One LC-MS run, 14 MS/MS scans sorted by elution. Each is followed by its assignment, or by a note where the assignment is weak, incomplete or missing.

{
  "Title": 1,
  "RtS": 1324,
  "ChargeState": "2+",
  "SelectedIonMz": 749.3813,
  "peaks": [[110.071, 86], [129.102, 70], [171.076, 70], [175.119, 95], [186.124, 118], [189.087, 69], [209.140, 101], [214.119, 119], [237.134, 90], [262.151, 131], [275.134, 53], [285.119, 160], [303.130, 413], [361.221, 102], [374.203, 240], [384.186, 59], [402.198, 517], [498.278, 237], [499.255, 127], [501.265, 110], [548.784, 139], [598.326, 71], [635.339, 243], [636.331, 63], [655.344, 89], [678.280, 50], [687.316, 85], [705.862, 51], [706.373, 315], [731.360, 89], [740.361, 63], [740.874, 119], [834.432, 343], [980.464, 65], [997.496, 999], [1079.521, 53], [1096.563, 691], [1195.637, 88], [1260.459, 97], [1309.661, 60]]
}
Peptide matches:
  STNVVYQAHHVSR [99%]
Residues the ladder does not order: none
Peak identities:
- 175.119: y1
- 262.151: y2
- 361.221: y3
- 498.278: y4
- 635.339: y5
- 706.373: y6
- 834.432: y7
- 997.496: y8
- 499.255: y8++
- 1096.563: y9
- 548.784: y9++
- 1195.637: y10
- 598.326: y10++
- 1309.661: y11
- 655.344: y11++
- 705.862: y12++
- 189.087: b2
- 303.130: b3
- 402.198: b4
- 501.265: b5
- 980.464: y8-NH3
- 1079.521: y9-NH3
- 171.076: b2-H2O
- 285.119: b3-H2O
- 384.186: b4-H2O
- 275.134: a3
- 374.203: a4
- 740.874: precursor-NH3++
- 186.124: NV-CO internal
- 209.140: HV-CO internal
- 214.119: NV internal
- 237.134: HV internal
- 110.071: immonium H

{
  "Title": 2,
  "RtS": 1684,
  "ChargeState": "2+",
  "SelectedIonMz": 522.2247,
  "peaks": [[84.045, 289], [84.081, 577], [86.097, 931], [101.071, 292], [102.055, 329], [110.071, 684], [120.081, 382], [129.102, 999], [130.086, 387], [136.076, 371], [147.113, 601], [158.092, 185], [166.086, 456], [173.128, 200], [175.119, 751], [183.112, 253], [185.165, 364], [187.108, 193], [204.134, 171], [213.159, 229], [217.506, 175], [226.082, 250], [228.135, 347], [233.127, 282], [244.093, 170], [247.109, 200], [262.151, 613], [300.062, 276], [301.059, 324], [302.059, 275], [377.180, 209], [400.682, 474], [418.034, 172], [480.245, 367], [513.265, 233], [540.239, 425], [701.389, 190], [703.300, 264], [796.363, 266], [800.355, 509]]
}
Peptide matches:
  ENPYYDSR [99%]
Residues the ladder does not order: E1-N2
Peak identities:
- 175.119: y1
- 262.151: y2
- 377.180: y3
- 540.239: y4
- 703.300: y5
- 800.355: y6
- 400.682: y6++
- 244.093: b2
- 158.092: y1-NH3
- 226.082: b2-H2O
- 102.055: a1
- 84.045: immonium E-H2O
- 136.076: immonium Y

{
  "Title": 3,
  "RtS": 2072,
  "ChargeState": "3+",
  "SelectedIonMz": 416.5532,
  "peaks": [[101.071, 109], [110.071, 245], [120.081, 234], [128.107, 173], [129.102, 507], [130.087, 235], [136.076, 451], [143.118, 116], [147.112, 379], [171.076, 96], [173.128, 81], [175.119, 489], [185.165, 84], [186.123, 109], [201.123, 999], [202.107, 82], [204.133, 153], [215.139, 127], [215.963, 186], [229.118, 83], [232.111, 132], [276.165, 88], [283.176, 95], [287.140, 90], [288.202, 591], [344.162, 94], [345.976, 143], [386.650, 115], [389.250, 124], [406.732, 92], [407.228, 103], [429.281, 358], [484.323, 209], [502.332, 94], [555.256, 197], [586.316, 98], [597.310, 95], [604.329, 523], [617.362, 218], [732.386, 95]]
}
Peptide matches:
  [+42.0106]-IMGPNYTPGKK [99%]
Residues the ladder does not order: I1-M2, P4-N5, Y6-T7, P8-K10
Peak identities:
- 147.112: y1
- 429.281: y4
- 287.140: b2
- 344.162: b3
- 555.256: b5
- 129.102: y1-H2O
- 130.087: y1-NH3
- 128.107: a1
- 283.176: PGK internal
- 136.076: immonium Y

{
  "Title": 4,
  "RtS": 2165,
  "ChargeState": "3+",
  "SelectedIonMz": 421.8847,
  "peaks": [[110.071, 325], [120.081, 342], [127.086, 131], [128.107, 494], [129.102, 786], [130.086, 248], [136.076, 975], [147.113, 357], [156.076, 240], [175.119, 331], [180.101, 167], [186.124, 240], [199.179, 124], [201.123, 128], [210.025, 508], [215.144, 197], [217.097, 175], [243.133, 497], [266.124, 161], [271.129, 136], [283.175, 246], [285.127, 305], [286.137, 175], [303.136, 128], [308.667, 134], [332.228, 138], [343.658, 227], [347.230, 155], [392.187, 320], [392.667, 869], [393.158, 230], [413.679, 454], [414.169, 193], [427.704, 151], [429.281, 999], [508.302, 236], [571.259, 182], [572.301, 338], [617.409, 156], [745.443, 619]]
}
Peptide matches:
  [+42.0106]-IM[+15.9949]GPNYTPGKK [99%]
Residues the ladder does not order: I1-M2, G3-N5, Y6-T7, G9-K10
Peak identities:
- 147.113: y1
- 332.228: y3
- 429.281: y4
- 215.144: y4++
- 303.136: b2
- 571.259: b5
- 129.102: y1-H2O
- 130.086: y1-NH3
- 285.127: b2-H2O
- 128.107: a1
- 283.175: PGK internal
- 136.076: immonium Y

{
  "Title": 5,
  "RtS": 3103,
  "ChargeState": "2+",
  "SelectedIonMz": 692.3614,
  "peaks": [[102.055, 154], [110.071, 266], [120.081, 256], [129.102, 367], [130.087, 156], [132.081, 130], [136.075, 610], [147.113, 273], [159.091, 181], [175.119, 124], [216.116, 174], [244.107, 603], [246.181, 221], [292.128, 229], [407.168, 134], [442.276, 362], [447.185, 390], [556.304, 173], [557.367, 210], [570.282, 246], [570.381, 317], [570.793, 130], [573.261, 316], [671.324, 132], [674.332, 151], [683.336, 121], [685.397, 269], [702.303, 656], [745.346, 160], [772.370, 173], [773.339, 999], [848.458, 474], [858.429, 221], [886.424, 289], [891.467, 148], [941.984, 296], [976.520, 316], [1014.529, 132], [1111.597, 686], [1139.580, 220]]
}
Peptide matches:
  SQEDLEIALTHK [90%]
Residues the ladder does not order: S1-L5, I7-A8, L9-H11
Peak identities:
- 147.113: y1
- 573.261: b5
- 702.303: b6
- 886.424: b8
- 129.102: y1-H2O
- 130.087: y1-NH3
- 102.055: immonium E
- 110.071: immonium H

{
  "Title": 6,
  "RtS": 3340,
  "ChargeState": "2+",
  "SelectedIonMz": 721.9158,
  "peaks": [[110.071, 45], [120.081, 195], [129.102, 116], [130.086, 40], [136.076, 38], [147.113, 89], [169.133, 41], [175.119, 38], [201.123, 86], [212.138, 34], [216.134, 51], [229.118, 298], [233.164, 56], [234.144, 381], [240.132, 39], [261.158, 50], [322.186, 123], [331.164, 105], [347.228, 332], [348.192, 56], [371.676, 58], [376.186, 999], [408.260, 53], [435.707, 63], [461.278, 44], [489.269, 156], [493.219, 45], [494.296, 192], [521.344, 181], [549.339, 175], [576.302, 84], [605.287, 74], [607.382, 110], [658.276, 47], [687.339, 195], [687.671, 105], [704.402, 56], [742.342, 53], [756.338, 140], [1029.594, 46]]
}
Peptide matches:
  LGGSVELVDIGKQK [60%]
  something unlisted [40%]
Peak identities:
- 147.113: y1
- 1029.594: y9
- 129.102: y1-H2O
- 130.086: y1-NH3

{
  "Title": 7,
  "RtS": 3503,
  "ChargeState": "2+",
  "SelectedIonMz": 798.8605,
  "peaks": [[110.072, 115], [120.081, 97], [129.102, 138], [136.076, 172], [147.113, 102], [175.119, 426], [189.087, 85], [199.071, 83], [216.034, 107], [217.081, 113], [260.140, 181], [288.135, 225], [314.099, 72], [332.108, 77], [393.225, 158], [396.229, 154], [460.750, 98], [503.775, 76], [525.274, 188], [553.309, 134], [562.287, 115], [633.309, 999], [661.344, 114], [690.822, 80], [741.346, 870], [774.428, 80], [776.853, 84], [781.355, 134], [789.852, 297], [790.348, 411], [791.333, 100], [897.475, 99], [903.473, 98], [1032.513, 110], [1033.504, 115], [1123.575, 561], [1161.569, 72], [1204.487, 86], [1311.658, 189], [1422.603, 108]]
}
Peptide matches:
  DTDSEEEIREAFR [99%]
Residues the ladder does not order: S4-E5, I8-E10, A11-F12
Peak identities:
- 175.119: y1
- 393.225: y3
- 396.229: y6++
- 460.750: y7++
- 525.274: y8++
- 633.309: y10++
- 690.822: y11++
- 741.346: y12++
- 217.081: b2
- 332.108: b3
- 1204.487: b10
- 1422.603: b12
- 661.344: y5-NH3
- 774.428: y6-NH3
- 903.473: y7-NH3
- 1032.513: y8-NH3
- 199.071: b2-H2O
- 314.099: b3-H2O
- 189.087: a2
- 789.852: precursor-H2O++
- 790.348: precursor-NH3++
- 120.081: immonium F

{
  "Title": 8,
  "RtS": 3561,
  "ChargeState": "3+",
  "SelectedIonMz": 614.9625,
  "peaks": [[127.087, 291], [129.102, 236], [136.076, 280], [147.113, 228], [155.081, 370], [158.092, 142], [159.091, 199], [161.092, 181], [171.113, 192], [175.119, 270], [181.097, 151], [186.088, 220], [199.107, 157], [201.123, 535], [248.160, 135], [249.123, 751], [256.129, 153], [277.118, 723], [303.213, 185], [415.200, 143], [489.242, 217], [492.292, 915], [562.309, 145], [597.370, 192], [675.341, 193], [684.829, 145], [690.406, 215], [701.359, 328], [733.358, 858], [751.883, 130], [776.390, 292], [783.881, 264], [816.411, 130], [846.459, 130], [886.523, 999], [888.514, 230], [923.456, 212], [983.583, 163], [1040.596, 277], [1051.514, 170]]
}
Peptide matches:
  FETPGIM[+15.9949]QFTNEEKR [99%]
Residues the ladder does not order: F1-E2, G5-M7, N11-E13
Peak identities:
- 175.119: y1
- 303.213: y2
- 675.341: y5
- 776.390: y6
- 923.456: y7
- 1051.514: y8
- 684.829: y11++
- 733.358: y12++
- 489.242: y12+++
- 783.881: y13++
- 277.118: b2
- 158.092: y1-NH3
- 701.359: y12-CH4SO++
- 751.883: y13-CH4SO++
- 249.123: a2
- 256.129: TPG internal
- 415.200: PGIM[+15.9949] internal

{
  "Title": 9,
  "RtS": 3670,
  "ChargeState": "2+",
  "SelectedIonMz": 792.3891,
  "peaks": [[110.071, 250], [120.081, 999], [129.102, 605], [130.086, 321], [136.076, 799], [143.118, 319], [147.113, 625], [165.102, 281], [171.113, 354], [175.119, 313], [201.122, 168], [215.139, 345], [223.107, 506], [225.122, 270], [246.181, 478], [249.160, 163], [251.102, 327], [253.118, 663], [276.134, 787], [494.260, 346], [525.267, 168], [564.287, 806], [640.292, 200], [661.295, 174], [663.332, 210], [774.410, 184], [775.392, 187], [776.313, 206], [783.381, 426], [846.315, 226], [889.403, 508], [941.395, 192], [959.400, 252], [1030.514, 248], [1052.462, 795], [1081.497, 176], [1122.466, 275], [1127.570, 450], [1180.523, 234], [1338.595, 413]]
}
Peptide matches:
  EIGSERDFFQEVK [90%]
Residues the ladder does not order: E1-F9, Q10-E11
Peak identities:
- 147.113: y1
- 246.181: y2
- 1081.497: b9
- 1338.595: b11
- 129.102: y1-H2O
- 130.086: y1-NH3
- 225.122: b2-H2O
- 661.295: b11-NH3++
- 215.139: a2
- 783.381: precursor-H2O++
- 120.081: immonium F

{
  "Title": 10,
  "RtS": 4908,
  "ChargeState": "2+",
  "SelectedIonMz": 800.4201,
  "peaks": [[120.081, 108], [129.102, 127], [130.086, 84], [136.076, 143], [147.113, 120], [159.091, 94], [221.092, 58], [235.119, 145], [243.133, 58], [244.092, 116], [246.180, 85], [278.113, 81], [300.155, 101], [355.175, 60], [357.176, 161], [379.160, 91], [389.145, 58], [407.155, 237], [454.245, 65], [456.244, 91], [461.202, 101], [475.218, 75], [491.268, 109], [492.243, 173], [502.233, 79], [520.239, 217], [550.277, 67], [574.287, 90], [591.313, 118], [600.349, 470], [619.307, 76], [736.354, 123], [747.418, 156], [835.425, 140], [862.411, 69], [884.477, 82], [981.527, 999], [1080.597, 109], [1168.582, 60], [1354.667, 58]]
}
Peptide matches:
  YGGELVPHFPAWVK [99%]
Residues the ladder does not order: Y1-G2, P10-A11
Peak identities:
- 147.113: y1
- 246.180: y2
- 600.349: y5
- 747.418: y6
- 884.477: y7
- 981.527: y8
- 491.268: y8++
- 1080.597: y9
- 221.092: b2
- 278.113: b3
- 407.155: b4
- 520.239: b5
- 619.307: b6
- 1168.582: b11
- 1354.667: b12
- 129.102: y1-H2O
- 130.086: y1-NH3
- 389.145: b4-H2O
- 502.233: b5-H2O
- 379.160: a4
- 492.243: a5
- 591.313: a6
- 235.119: PH internal
- 243.133: EL internal
- 244.092: GGE internal
- 300.155: GEL internal
- 355.175: PAW internal
- 357.176: GGEL internal
- 454.245: PAWV internal
- 550.277: PHFPA internal
- 736.354: PHFPAW internal
- 120.081: immonium F
- 136.076: immonium Y
- 159.091: immonium W

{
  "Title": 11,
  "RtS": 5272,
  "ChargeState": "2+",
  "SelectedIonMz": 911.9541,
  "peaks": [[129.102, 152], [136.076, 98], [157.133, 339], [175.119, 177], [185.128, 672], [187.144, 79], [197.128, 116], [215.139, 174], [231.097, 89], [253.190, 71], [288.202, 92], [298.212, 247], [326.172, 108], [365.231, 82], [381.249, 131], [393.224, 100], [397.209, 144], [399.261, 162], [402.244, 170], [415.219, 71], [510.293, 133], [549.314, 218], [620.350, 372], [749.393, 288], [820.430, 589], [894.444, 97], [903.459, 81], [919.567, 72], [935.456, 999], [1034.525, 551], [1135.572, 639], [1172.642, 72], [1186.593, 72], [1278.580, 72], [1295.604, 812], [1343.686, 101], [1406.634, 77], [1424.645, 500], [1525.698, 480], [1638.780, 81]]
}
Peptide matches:
  ALLTEC[+57.0215]TVDAEAFNLR [99%]
Residues the ladder does not order: A1-L2
Peak identities:
- 175.119: y1
- 288.202: y2
- 402.244: y3
- 549.314: y4
- 620.350: y5
- 749.393: y6
- 820.430: y7
- 935.456: y8
- 1034.525: y9
- 1135.572: y10
- 1295.604: y11
- 1424.645: y12
- 1525.698: y13
- 1638.780: y14
- 185.128: b2
- 298.212: b3
- 399.261: b4
- 1278.580: y11-NH3
- 1406.634: y12-H2O
- 381.249: b4-H2O
- 510.293: b5-H2O
- 157.133: a2
- 187.144: LT-CO internal
- 197.128: LT-H2O internal
- 215.139: LT internal
- 231.097: TE internal

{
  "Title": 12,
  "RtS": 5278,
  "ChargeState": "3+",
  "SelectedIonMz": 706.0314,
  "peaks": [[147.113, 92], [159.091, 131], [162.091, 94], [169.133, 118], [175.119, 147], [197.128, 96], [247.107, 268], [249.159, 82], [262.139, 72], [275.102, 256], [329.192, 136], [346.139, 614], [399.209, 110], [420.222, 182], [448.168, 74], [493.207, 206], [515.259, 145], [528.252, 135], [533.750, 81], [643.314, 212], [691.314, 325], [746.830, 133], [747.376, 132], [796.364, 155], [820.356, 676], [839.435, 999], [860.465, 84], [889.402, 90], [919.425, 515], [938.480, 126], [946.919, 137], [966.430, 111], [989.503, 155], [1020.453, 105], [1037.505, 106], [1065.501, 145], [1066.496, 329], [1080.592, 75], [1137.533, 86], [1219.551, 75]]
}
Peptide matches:
  YLGGSSC[+57.0215]IAGVLVPVQGEPGR [90%]
Residues the ladder does not order: Y1-G10, L12-V13, P14-V15, G17-E18, P19-G20
Peak identities:
- 175.119: y1
- 329.192: y3
- 515.259: y5
- 643.314: y6
- 839.435: y8
- 420.222: y8++
- 966.430: b10
- 1065.501: b11
- 820.356: b8-H2O
- 249.159: a2
- 1037.505: a11

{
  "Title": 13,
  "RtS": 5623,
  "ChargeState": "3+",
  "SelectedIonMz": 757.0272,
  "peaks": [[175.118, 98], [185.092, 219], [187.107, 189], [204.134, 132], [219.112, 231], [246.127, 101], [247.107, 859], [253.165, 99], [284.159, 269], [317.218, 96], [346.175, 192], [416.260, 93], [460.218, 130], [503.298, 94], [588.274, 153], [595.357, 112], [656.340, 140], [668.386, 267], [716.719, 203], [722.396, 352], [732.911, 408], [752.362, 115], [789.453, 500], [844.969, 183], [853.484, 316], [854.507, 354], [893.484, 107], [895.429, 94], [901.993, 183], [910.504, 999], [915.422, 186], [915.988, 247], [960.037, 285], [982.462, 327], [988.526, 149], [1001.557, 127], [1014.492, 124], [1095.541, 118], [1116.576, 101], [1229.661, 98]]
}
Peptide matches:
  FFKDVDYVC[+57.0215]ISDNYWLGK [99%]
Residues the ladder does not order: F1-D6, D12-Y14, G17-K18
Peak identities:
- 204.134: y2
- 317.218: y3
- 503.298: y4
- 895.429: y7
- 982.462: y8
- 1095.541: y9
- 752.362: b6
- 915.422: b7
- 1014.492: b8
- 187.107: y2-NH3

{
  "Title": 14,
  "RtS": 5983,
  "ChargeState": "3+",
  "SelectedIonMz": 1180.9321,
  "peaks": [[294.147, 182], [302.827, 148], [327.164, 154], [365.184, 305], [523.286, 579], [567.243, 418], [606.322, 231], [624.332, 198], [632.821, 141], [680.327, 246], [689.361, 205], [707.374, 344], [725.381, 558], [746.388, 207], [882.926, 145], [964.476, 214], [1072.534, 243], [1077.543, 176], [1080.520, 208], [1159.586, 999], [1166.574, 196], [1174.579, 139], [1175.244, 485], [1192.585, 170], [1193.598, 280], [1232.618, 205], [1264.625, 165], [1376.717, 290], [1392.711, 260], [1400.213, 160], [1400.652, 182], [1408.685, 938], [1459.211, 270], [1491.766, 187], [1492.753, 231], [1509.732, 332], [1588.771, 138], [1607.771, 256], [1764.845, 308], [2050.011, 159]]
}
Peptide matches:
  [-17.0265]-QSKPVTTPEEIAQVATISANGDKDIGNIISDAM[+15.9949]K [99%]
Residues the ladder does not order: Q1-K3, P4-V5, P8-E10, A15-I17, S18-N20, G21-K23, G26-I28, S30-D31, M33-K34
Peak identities:
- 294.147: y2
- 365.184: y3
- 567.243: y5
- 680.327: y6
- 964.476: y9
- 1077.543: y10
- 1192.585: y11
- 1492.753: y14
- 1764.845: y17
- 882.926: y17++
- 2050.011: y20
- 1174.579: y23++
- 1408.685: y27++
- 1459.211: y28++
- 1509.732: y29++
- 327.164: b3
- 523.286: b5
- 624.332: b6
- 725.381: b7
- 1080.520: b10
- 1193.598: b11
- 1264.625: b12
- 632.821: b12++
- 1392.711: b13
- 1491.766: b14
- 746.388: b14++
- 1232.618: b24++
- 1588.771: b31++
- 1400.213: y27-NH3++
- 606.322: b6-H2O
- 707.374: b7-H2O
- 1166.574: b23-NH3++
- 1159.586: precursor-CH4SO+++
- 1175.244: precursor-NH3+++

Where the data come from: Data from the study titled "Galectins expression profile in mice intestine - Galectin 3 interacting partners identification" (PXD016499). Biological source: Mus musculus. Digestion was done with trypsin. Fragmentation method: HCD.